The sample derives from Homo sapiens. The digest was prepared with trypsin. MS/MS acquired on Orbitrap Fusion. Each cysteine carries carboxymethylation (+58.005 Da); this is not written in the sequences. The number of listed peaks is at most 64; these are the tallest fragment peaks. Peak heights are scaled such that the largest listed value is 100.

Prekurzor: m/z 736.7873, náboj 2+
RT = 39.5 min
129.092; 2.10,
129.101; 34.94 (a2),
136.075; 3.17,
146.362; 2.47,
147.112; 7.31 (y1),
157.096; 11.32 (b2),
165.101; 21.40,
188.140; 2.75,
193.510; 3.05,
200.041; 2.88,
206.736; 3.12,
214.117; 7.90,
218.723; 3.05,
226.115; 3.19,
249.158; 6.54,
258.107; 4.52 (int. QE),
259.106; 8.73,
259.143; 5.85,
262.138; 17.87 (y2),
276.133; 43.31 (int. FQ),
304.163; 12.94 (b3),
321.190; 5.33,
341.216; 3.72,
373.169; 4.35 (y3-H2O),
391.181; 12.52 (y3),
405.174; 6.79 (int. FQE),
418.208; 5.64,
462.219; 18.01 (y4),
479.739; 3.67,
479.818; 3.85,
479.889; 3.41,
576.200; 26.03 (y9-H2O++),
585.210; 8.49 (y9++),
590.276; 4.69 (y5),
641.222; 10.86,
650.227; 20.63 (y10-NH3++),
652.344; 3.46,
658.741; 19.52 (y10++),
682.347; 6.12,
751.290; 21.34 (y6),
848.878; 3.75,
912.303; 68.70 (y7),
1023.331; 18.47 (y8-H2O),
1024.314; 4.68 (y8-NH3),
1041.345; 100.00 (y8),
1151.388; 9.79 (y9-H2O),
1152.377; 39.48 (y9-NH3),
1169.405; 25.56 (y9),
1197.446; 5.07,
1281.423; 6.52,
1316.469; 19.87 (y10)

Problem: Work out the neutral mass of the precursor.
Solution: The calculation (m/z − 1.00728) × 2 returns 1471.560 Da.

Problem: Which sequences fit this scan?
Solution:
1. GVFQECCQAEDK | confident, 99%

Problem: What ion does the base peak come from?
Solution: m/z 1041.345 is labelled y8, which refers to the last 8 residues (ECCQAEDK), charge 1+.

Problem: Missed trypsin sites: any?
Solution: Missed sites: 0.

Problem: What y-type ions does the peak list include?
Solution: y1, y2, y3, y4, y5, y6, y7, y8, y9 and y10.